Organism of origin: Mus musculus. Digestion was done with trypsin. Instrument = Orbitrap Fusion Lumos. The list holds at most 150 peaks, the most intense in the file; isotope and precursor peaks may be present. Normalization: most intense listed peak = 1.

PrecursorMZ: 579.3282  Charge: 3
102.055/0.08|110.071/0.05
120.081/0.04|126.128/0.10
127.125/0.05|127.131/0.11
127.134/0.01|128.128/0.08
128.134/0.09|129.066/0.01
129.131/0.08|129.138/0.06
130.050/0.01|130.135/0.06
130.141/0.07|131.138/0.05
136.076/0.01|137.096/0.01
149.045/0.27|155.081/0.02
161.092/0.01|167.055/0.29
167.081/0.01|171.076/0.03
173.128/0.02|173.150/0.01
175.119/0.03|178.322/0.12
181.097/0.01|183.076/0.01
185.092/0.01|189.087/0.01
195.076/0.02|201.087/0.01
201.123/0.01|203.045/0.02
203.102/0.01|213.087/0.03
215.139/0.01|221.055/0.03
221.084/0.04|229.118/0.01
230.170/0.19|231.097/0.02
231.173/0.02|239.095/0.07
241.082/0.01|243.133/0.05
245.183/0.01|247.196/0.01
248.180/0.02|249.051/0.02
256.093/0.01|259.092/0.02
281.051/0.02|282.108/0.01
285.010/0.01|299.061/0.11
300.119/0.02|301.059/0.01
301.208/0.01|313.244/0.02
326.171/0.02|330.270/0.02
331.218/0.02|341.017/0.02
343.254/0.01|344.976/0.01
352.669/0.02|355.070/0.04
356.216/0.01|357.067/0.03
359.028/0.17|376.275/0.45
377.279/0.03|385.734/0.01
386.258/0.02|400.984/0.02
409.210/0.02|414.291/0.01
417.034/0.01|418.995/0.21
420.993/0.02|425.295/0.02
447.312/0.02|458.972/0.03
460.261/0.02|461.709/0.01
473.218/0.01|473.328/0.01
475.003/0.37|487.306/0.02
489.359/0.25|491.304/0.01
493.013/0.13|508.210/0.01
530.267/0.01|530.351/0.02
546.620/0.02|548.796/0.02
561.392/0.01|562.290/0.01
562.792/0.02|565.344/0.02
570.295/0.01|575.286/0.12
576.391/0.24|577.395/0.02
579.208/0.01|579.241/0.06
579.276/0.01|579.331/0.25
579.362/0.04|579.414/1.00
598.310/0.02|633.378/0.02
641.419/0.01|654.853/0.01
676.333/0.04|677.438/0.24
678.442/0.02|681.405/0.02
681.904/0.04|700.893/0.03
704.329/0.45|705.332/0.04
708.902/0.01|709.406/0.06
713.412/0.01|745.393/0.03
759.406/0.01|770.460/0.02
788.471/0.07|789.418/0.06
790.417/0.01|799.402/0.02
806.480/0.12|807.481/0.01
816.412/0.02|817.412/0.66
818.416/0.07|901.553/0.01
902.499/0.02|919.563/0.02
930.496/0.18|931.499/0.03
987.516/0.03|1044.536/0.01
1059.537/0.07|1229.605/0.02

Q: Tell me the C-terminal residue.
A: K (lysine).

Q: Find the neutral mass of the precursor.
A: M = (m/z − 1.00728) × 3 = 1734.963 Da.

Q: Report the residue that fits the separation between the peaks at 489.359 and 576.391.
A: Observed difference: 87.032. Matching residue: serine (S). Residue mass: 87.032.

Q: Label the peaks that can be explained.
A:
y1 +K[+229.1629]	376.275
y2 +L	489.359
y2^2	245.183
y3 +S	576.391
y4 +T	677.438
y5 +E	806.480
y6 +L	919.563
b1 +[+229.1629]-T	331.218
b2 +E	460.261
b3 +D	575.286
b4 +E	704.329
b5 +L	817.412
b6 +L	930.496
b7 +E	1059.537
y5-18	788.471
y6-18	901.553
b5-18	799.402
b9-18	1229.605
a4	676.333
a5	789.418
a6	902.499
p^3	579.331
int(TS-28)	161.092
int(TS-18)	171.076
int(SL-28)	173.128
int(TS)	189.087
int(SL)	201.123
int(ET-28)	203.102
int(ET-18)	213.087
int(EL-28)	215.139
int(ET)	231.097
int(EL)	243.133
int(ELL)	356.216
E immonium	102.055
whole tag	230.170
reporter	126.128
reporter	127.125
reporter	127.131
reporter	127.134
reporter	128.128
reporter	128.134
reporter	129.131
reporter	129.138
reporter	130.135
reporter	130.141
reporter	131.138
whole tag M+1	231.173
y1 M+1	377.279
y3 M+1	577.395
y4 M+1	678.442
b4 M+1	705.332
a5 M+1	790.417
y5 M+1	807.481
b5 M+1	818.416
b6 M+1	931.499

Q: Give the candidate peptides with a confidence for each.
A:
  [+229.1629]-TEDELLETSLK[+229.1629] (0.99)

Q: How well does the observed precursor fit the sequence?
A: theoretical_mz=579.3292; error=-1.7 ppm.

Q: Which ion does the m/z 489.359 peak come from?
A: What appears at m/z 489.359 is y2, namely the last 2 residues (LK), charge 1+.